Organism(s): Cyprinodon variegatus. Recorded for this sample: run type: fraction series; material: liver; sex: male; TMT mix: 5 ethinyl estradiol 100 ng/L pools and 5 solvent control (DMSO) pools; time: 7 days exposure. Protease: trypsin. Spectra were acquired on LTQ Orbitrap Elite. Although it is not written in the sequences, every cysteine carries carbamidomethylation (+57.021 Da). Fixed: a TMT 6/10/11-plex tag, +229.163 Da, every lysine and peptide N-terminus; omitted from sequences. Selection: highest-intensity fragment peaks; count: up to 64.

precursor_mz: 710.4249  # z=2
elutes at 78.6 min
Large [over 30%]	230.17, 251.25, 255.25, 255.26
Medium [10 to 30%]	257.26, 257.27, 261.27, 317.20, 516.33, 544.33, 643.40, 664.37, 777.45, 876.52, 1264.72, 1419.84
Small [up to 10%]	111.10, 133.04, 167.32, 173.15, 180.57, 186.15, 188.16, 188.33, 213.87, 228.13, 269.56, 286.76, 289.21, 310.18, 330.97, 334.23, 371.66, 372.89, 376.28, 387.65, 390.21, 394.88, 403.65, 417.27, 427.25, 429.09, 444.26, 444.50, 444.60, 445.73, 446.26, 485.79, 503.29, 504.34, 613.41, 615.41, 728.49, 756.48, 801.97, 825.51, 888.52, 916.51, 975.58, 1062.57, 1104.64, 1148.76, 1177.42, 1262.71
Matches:
* SQVVLCQK	0.99
Modifications: only the fixed ones
Cleavages seen: 7 of 7
Precursor neutral mass: 1418.835 Da
Residues whose order the peaks leave open: none
Interpreted peaks:
376.28 → y(1)
504.34 → y(2)
664.37 → y(3)
777.45 → y(4)
876.52 → y(5)
975.58 → y(6)
317.20 → b(1)
544.33 → b(3)
643.40 → b(4)
756.48 → b(5)
916.51 → b(6)
427.25 → b(2)-H2O
289.21 → a(1)
417.27 → a(2)
516.33 → a(3)
615.41 → a(4)
728.49 → a(5)
888.52 → a(6)
1419.84 → precursor
133.04 → Imm-C(cam)
230.17 → cleaved tag